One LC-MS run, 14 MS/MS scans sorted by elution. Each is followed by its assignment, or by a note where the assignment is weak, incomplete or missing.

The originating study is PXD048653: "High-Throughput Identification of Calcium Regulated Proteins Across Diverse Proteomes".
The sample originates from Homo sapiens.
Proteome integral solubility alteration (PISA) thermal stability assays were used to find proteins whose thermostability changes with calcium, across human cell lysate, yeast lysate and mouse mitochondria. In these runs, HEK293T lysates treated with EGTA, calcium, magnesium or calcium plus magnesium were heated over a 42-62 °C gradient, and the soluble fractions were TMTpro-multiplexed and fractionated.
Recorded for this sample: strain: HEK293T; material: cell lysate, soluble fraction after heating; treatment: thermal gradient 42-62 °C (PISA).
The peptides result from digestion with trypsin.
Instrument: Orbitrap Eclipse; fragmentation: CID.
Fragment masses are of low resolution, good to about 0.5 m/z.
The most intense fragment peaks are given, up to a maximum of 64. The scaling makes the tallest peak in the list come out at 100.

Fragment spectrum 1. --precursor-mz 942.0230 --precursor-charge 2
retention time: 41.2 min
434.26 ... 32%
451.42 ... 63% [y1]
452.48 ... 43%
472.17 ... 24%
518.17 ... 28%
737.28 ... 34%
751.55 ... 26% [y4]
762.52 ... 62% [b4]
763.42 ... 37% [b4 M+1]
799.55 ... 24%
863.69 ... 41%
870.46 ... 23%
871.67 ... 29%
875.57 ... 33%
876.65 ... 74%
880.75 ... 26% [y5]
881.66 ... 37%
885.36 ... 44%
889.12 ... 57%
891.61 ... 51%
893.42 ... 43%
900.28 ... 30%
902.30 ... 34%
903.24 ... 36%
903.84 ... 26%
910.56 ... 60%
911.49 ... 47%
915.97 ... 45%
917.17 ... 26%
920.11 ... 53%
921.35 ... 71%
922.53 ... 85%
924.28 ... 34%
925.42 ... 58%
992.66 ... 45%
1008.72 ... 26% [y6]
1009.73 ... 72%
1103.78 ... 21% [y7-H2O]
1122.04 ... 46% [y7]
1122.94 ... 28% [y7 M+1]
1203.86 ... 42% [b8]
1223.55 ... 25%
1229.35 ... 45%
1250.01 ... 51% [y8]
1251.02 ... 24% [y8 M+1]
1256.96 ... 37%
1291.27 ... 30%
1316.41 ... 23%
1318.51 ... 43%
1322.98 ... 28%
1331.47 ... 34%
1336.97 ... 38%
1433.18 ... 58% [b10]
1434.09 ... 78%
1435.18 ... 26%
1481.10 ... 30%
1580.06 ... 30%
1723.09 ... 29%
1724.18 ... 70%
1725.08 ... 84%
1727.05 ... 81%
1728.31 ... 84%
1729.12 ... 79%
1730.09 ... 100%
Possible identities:
  [+304.2071]-VTEQIQEANDK[+304.2071], fairly high
Observed mass: 1882.031 Da
Stretches of unproven order: V1-E3, N9-D10

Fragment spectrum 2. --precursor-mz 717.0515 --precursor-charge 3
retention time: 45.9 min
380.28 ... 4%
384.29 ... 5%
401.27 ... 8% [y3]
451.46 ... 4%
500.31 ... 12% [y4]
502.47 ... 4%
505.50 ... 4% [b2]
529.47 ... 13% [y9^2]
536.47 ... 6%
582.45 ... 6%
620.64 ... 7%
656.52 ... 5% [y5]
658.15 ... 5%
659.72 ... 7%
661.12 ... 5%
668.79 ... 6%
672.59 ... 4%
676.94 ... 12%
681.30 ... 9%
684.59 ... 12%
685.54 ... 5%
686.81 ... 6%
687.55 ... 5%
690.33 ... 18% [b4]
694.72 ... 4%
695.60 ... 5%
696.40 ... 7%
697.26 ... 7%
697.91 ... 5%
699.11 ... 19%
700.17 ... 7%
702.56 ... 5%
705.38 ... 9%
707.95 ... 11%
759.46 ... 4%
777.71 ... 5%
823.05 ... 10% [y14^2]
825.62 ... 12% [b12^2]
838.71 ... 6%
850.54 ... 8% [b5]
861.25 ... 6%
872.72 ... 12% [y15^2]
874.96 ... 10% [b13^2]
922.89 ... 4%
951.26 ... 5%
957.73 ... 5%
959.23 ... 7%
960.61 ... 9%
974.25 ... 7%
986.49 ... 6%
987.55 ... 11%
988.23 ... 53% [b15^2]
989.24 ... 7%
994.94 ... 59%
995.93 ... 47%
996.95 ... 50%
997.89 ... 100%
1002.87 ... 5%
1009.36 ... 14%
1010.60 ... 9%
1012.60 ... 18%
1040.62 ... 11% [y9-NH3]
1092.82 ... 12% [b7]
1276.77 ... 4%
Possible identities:
  [+304.2071]-TVGQC[+57.0215]LETTAQRVPER, high
Observed mass: 2148.133 Da
Stretches of unproven order: G3-Q4, L6-E7, T8-Q11, P14-E15

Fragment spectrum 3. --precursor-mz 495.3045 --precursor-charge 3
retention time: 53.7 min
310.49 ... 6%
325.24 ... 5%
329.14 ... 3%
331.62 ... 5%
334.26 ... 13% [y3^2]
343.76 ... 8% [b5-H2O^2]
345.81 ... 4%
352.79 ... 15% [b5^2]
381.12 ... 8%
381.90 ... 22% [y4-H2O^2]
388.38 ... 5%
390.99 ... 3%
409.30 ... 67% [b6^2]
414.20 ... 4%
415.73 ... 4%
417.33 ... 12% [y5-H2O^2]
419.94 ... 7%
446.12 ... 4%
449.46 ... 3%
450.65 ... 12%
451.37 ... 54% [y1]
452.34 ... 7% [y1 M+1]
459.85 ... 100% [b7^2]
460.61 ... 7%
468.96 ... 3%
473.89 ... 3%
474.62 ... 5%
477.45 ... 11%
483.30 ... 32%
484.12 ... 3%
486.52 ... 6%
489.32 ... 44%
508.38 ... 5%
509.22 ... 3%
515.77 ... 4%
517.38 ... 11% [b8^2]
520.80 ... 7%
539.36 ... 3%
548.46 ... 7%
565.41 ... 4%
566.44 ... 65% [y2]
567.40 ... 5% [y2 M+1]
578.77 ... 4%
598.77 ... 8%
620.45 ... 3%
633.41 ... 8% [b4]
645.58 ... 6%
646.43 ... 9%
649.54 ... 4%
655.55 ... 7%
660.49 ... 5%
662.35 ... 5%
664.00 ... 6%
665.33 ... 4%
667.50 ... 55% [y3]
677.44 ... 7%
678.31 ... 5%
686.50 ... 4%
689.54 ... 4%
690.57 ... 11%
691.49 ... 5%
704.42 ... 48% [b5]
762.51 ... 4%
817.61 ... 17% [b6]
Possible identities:
  [+304.2071]-LAGSALTDK[+304.2071], high
Observed mass: 1482.892 Da
Stretches of unproven order: L1-S4

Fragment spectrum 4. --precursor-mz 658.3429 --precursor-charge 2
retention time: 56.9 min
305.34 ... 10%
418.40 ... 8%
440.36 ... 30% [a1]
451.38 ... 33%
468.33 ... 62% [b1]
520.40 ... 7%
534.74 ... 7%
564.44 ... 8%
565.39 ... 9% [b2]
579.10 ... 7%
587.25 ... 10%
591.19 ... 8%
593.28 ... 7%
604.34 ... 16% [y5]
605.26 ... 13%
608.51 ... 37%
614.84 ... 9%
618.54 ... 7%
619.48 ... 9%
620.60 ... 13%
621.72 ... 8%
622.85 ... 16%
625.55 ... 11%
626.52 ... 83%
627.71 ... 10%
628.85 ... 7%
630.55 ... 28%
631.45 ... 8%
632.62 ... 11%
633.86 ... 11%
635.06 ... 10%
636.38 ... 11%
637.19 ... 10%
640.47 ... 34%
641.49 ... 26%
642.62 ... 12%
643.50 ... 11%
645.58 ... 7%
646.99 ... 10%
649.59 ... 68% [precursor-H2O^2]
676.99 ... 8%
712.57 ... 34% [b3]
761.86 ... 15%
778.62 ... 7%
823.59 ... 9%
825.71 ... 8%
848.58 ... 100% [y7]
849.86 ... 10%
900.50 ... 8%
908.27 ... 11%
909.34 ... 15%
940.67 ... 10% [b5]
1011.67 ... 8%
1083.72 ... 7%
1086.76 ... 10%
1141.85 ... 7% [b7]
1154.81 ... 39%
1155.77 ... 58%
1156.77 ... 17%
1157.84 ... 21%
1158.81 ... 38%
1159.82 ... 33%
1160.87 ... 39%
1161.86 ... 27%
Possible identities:
  [+304.2071]-YPFPMSNR, fairly high
Observed mass: 1314.671 Da
Stretches of unproven order: P4-M5, S6-N7

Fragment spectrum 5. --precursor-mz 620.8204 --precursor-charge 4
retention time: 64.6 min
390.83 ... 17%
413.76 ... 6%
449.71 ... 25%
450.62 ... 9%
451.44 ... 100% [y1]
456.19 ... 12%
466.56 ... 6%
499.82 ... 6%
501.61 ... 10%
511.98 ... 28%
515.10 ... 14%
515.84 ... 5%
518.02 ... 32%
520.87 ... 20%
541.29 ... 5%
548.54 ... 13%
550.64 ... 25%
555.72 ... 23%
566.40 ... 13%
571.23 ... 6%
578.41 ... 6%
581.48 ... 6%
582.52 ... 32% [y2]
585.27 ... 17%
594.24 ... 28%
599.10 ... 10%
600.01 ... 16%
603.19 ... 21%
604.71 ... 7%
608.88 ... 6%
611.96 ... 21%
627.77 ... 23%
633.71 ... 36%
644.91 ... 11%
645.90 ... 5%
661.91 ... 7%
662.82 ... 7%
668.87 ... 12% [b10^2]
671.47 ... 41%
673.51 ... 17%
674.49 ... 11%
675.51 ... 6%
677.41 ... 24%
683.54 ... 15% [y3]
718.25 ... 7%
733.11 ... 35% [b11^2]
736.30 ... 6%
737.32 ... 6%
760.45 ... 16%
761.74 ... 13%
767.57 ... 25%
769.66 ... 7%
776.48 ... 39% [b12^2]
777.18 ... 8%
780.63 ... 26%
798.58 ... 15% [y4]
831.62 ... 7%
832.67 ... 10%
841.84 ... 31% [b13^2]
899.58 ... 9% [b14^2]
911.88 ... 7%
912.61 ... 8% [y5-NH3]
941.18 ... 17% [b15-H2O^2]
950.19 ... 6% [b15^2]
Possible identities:
  [+304.2071]-GRPMVISSGM[+15.9949]QSMDTMK[+304.2071], medium
  [+304.2071]-GRPM[+15.9949]VISSGMQSMDTMK[+304.2071], very low
The peaks do not settle the modification site.
Observed mass: 2479.252 Da

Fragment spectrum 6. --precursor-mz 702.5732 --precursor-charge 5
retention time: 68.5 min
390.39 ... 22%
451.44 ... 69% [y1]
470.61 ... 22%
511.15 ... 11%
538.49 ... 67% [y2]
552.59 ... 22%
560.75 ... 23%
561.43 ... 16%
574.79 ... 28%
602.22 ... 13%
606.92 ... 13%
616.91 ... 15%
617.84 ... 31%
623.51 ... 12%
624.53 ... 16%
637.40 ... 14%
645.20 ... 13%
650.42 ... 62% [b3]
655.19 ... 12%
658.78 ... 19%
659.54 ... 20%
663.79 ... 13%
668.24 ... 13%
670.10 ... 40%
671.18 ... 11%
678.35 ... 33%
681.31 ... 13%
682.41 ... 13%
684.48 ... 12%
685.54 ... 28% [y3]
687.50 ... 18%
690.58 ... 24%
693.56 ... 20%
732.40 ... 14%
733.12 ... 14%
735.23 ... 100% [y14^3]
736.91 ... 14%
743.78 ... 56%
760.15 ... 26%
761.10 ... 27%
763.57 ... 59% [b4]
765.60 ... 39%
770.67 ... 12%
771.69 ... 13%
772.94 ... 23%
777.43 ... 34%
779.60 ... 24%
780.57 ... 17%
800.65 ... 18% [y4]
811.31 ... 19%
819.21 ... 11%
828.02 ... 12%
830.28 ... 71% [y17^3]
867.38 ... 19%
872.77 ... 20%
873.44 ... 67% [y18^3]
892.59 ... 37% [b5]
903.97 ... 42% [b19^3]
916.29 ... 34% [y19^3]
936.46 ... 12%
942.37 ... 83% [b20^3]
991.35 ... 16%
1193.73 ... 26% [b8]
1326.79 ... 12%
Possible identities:
  [+304.2071]-DDDIEEGDLPEHK[+304.2071]RPSAPVDFSK[+304.2071], high
Observed mass: 3507.830 Da
Stretches of unproven order: D1-D3, G7-D8, P10-V19

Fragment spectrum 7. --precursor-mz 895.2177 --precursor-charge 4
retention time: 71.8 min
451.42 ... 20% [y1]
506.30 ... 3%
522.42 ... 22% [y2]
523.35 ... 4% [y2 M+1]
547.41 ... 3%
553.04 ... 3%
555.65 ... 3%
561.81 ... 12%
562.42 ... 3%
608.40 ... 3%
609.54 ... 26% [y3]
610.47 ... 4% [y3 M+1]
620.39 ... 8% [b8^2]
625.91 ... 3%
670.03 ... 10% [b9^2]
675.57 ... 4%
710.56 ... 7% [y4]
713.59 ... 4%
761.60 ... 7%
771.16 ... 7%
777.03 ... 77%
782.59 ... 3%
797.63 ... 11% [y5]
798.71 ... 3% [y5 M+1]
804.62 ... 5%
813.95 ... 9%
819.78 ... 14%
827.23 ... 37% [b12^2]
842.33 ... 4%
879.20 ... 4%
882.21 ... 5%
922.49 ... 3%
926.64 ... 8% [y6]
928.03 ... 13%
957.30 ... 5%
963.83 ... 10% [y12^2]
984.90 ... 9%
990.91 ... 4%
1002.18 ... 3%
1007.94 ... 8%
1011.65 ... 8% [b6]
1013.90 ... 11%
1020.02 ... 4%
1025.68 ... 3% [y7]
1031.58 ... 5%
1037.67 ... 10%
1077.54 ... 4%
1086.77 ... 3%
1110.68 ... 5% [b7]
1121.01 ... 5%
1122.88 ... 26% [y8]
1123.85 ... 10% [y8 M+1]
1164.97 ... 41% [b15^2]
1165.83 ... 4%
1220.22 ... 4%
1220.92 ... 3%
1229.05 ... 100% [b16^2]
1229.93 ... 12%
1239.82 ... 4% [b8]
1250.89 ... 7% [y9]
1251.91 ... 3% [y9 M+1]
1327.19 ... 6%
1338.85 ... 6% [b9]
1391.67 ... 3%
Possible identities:
  [+304.2071]-C[+57.0215]SDNTEVEVSNLENK[+304.2071]QPVESTSAK[+304.2071], high
Observed mass: 3576.842 Da
Stretches of unproven order: C1-E6, S10-L12, E13-K15

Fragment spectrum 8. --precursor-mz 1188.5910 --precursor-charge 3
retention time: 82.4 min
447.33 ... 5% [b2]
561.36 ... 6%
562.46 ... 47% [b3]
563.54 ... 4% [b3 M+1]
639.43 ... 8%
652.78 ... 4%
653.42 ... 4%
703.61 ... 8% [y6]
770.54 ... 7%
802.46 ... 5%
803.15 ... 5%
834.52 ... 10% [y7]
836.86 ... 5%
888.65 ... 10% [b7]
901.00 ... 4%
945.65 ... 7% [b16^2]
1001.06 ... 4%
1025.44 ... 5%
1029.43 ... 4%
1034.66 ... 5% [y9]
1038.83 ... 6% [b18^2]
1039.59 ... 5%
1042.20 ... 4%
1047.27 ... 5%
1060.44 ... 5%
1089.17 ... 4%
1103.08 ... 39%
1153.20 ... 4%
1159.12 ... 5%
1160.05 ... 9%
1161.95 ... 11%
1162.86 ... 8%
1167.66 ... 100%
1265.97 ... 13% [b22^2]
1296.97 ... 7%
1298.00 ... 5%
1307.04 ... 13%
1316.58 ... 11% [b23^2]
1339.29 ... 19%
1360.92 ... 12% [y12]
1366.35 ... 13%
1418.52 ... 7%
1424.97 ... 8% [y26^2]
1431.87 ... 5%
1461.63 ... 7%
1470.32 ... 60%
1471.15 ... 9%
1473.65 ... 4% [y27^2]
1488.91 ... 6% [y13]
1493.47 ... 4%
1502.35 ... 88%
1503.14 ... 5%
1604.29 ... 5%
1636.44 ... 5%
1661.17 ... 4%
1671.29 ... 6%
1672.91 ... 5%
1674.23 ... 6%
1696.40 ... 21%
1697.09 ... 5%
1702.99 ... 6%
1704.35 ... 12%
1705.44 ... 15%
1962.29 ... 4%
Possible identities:
  [+304.2071]-AADGPGDRFIIGESQAGEQPTQTVMPGQVM[+15.9949]R, medium
  [+304.2071]-AADGPGDRFIIGESQAGEQPTQTVM[+15.9949]PGQVMR, very low
The peaks do not settle the modification site.
Observed mass: 3562.751 Da

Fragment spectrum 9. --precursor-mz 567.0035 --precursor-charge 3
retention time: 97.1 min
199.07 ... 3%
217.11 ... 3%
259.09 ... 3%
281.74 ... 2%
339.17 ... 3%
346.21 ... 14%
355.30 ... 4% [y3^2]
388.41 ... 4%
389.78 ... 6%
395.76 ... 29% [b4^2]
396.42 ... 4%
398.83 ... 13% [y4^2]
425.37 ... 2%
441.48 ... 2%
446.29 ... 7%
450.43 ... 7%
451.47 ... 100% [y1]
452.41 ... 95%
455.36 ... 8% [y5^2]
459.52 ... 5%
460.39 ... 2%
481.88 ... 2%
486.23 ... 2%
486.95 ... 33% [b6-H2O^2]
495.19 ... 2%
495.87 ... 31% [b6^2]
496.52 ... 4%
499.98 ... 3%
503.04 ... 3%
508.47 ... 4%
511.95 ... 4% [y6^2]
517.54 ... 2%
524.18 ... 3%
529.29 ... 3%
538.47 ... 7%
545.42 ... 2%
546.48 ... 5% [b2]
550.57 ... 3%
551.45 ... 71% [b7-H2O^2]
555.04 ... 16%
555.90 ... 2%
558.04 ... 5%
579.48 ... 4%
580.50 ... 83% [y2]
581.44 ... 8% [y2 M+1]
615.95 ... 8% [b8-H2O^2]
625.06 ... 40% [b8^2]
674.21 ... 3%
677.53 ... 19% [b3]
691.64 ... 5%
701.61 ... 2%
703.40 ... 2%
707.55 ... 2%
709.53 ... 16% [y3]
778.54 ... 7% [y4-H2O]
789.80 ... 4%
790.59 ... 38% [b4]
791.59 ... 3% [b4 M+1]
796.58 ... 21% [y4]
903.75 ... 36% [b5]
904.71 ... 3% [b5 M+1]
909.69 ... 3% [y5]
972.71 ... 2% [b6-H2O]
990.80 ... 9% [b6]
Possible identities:
  [+304.2071]-QLMLLSEEK[+304.2071], high
Observed mass: 1697.989 Da
Stretches of unproven order: Q1-L2

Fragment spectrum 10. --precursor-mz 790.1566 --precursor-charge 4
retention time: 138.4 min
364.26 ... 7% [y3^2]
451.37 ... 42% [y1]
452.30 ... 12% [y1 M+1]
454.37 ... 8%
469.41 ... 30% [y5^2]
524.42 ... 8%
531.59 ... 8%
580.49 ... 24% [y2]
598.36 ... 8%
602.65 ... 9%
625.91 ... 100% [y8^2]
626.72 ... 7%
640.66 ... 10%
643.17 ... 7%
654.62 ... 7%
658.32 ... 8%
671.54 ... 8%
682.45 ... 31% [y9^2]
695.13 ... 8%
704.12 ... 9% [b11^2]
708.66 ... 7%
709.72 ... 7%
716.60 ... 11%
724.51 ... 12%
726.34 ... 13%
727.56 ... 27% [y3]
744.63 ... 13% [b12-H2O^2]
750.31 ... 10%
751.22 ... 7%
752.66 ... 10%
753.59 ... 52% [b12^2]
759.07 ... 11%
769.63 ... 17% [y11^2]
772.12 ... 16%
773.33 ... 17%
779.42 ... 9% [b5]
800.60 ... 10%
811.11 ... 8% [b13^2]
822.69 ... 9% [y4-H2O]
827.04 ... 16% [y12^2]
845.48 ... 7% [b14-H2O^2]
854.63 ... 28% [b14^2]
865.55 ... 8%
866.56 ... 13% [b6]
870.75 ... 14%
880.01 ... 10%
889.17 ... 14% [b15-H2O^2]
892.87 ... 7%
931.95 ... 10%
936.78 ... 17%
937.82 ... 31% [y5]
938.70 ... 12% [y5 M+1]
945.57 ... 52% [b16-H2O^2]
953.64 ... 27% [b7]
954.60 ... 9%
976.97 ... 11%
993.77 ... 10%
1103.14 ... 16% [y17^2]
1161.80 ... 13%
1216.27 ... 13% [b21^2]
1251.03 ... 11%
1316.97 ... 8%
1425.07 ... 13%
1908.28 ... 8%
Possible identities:
  [+304.2071]-ENSSGSSPLDQVDSSLPSEPIFEK[+304.2071], high
Observed mass: 3156.597 Da
Stretches of unproven order: E1-G5, P8-Q11, P17-E19, P20-I21

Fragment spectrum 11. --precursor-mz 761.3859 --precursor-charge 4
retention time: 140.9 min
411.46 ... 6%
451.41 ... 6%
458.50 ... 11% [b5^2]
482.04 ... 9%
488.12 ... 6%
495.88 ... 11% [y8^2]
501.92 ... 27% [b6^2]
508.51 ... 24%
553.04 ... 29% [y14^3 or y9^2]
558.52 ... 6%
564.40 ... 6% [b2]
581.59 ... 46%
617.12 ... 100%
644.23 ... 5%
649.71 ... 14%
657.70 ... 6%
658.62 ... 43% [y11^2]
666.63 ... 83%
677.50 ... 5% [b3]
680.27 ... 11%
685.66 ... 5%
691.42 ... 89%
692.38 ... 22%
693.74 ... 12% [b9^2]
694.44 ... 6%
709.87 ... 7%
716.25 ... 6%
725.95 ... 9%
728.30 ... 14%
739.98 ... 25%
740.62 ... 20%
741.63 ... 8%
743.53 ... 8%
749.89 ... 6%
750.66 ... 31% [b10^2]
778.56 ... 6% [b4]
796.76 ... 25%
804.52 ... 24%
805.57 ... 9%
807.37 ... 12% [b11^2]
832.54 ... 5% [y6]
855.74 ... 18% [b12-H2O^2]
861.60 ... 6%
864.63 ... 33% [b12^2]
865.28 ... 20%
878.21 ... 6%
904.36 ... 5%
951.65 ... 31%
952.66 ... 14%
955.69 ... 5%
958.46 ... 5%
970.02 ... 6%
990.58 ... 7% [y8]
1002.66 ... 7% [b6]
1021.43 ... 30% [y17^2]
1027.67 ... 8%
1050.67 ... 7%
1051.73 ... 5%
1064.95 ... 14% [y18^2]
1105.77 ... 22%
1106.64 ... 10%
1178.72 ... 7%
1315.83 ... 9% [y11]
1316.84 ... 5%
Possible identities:
  [+304.2071]-C[+57.0215]VLTHSPTWIIDPIDGTC[+57.0215]NFVHR, high
Observed mass: 3041.514 Da
Stretches of unproven order: C1-V2, P7-W9, P13-D15, G16-T17, C18-R23

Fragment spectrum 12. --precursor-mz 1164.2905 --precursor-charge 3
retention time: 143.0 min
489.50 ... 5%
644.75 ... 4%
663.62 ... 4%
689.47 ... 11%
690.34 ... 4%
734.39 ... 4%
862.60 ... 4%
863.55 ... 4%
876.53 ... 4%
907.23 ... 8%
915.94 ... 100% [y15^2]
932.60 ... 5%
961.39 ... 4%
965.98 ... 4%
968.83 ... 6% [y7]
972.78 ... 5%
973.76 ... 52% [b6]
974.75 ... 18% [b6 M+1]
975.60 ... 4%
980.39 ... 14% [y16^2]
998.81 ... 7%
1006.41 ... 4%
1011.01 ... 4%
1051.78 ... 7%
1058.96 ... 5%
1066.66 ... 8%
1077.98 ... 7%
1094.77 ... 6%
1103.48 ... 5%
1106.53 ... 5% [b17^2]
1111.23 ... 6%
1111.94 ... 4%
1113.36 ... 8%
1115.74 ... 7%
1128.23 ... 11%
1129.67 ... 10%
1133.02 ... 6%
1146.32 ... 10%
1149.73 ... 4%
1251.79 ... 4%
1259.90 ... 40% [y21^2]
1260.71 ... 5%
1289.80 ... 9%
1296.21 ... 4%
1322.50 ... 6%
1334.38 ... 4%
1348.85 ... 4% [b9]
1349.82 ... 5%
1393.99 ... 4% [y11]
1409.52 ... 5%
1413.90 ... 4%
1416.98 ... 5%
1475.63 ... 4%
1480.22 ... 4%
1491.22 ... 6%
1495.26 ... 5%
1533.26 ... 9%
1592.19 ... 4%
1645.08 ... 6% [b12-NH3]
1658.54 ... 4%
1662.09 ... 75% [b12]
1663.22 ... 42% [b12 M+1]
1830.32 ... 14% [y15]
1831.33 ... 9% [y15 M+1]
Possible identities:
  [+304.2071]-IQENALPMM[+15.9949]LAEPPQNLIAQSQSGTGK[+304.2071], very low
  [+304.2071]-IQENALPM[+15.9949]MLAEPPQNLIAQSQSGTGK[+304.2071], very low
The peaks do not settle the modification site.
Observed mass: 3489.850 Da

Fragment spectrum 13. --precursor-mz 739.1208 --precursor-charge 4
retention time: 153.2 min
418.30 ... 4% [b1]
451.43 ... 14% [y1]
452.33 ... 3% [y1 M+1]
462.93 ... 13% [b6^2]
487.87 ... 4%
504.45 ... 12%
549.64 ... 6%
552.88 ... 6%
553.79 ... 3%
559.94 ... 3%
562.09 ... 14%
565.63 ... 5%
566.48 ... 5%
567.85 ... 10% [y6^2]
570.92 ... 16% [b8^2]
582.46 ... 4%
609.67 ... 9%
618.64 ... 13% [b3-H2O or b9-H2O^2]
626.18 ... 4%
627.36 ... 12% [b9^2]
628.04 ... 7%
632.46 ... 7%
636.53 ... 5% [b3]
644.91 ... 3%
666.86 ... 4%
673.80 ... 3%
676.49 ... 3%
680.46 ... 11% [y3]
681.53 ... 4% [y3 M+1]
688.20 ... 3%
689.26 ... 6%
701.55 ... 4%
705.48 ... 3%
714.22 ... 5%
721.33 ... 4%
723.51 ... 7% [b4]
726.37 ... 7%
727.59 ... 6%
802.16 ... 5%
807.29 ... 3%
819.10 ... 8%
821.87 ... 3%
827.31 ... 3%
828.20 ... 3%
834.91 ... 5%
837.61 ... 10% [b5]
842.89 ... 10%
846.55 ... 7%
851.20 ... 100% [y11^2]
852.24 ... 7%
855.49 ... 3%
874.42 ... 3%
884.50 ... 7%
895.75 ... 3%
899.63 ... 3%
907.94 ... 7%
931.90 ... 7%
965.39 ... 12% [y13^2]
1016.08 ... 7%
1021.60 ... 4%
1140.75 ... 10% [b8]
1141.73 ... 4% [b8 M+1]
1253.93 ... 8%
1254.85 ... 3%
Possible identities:
  [+304.2071]-LMSSNSTDLPLNIEC[+57.0215]FM[+15.9949]NDK[+304.2071], high
Observed mass: 2952.454 Da
Stretches of unproven order: M2-S3, P10-E14, C15-M17, N18-D19

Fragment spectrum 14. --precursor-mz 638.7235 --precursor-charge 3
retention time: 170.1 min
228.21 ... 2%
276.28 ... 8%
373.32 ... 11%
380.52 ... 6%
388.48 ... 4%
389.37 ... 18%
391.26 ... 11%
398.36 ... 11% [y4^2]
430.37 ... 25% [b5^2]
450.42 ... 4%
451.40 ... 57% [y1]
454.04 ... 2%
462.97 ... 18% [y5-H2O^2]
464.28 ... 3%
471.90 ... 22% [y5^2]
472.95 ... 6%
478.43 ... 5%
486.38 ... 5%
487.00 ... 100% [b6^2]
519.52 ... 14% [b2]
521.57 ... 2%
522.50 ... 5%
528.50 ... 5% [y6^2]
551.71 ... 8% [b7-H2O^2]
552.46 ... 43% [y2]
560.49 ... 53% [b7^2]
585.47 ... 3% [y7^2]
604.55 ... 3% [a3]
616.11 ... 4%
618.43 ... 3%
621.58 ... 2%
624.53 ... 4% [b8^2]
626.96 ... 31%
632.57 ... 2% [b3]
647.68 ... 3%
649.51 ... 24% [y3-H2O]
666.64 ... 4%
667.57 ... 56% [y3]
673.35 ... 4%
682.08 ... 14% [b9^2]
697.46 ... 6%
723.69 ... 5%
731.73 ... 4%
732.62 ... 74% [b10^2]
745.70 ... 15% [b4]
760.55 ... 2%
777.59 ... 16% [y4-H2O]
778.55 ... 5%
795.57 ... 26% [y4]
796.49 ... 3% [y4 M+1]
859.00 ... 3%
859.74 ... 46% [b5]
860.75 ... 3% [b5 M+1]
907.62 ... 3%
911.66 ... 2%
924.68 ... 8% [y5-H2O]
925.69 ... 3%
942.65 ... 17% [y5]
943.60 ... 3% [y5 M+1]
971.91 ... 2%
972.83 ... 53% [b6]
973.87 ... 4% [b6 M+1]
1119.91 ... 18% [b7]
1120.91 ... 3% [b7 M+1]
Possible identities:
  [+304.2071]-TLLLNIFQDTK[+304.2071], high
Observed mass: 1913.149 Da
Stretches of unproven order: T1-L2